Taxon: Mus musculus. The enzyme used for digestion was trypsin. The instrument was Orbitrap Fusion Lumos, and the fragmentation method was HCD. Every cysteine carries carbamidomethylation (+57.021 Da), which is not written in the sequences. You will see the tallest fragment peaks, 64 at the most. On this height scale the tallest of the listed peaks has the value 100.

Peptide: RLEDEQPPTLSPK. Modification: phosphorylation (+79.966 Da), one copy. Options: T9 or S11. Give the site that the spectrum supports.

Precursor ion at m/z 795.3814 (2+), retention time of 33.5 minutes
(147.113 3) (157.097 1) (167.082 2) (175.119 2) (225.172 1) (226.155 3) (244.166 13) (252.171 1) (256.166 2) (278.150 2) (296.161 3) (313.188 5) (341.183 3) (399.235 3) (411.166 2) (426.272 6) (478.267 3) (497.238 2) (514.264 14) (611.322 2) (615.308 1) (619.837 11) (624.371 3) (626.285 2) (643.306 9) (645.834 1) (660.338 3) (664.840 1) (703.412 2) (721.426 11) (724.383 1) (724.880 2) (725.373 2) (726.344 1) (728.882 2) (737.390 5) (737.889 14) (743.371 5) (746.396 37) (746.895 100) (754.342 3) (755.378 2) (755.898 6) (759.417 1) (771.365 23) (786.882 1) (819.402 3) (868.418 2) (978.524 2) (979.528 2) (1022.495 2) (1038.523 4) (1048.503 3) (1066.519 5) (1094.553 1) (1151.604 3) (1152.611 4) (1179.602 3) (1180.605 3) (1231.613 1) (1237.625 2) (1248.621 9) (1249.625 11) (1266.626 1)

The modification is assigned to S11: RLEDEQPPTLS[+79.9663]PK. Modification at S11 explains y3 at 411.166, b9 at 1066.519 and b10 at 1179.602; modification at T9 does not.

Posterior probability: 99%
What each peak is: 147.113 (y1) | 226.155 (y2-H2O) | 244.166 (y2) | 278.150 (internal PPT-H2O) | 296.161 (internal PPT) | 313.188 (y3-H3PO4) | 399.235 (b3) | 411.166 (y3) | 426.272 (y4-H3PO4) | 497.238 (b4-NH3) | 514.264 (b4) | 615.308 (a5) | 624.371 (y6-H3PO4) | 626.285 (b5-NH3) | 643.306 (b5) | 721.426 (y7-H3PO4) | 743.371 (a6) | 746.396 (precursor-H3PO4^2) | 754.342 (b6-NH3) | 771.365 (b6) | 819.402 (y7) | 868.418 (b7) | 978.524 (y9-H3PO4) | 979.528 (y9-H3PO4 M+1) | 1038.523 (a9) | 1048.503 (b9-H2O) | 1066.519 (b9) | 1151.604 (a10) | 1152.611 (a10 M+1) | 1179.602 (b10) | 1180.605 (b10 M+1) | 1248.621 (b11-H3PO4) | 1249.625 (b11-H3PO4 M+1)